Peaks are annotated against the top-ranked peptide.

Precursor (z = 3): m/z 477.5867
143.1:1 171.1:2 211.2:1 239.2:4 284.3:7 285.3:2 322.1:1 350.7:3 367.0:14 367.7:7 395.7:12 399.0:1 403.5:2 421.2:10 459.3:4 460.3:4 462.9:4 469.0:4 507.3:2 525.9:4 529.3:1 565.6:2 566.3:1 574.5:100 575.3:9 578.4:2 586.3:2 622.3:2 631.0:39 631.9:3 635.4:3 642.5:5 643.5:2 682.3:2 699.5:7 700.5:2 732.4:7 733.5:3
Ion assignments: 578.4 is y5+, 635.4 is y6+ +G, 732.4 is y7+ +P, 367.0 is y7++, 469.0 is y9++ +FG, 525.9 is y10++ +N, 574.5 is y11++ +P, 631.0 is y12++ +L, 171.1 is b2+ +GL, 284.3 is b3+ +L, 642.5 is b6+ +PNF, 699.5 is b7+ +G, 462.9 is b10++ +PGA, 643.5 is b6+ isotope, 700.5 is b7+ isotope, 733.5 is y7+ isotope
Likeliest peptide: GLLPNFGPGAM[Oxidation]NVK
How sure: 99%
Mods: oxidation on M11
Elemental formula: C64H103N17O18S
Precursor error: -0.3 ppm
Intensity explained: 72%
Protein match: NAD(P)H-quinone oxidoreductase chain 5 (ndhF, Q55429)
Order not shown by the fragments: G1-L2, M11-K14

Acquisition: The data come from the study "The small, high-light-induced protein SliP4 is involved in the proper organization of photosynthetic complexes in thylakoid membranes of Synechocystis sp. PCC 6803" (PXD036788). The specimen is from Synechocystis sp. PCC 6803. Cleaved with trypsin. MS used: LTQ Orbitrap Velos. Fragment m/z values are accurate only to about 0.5.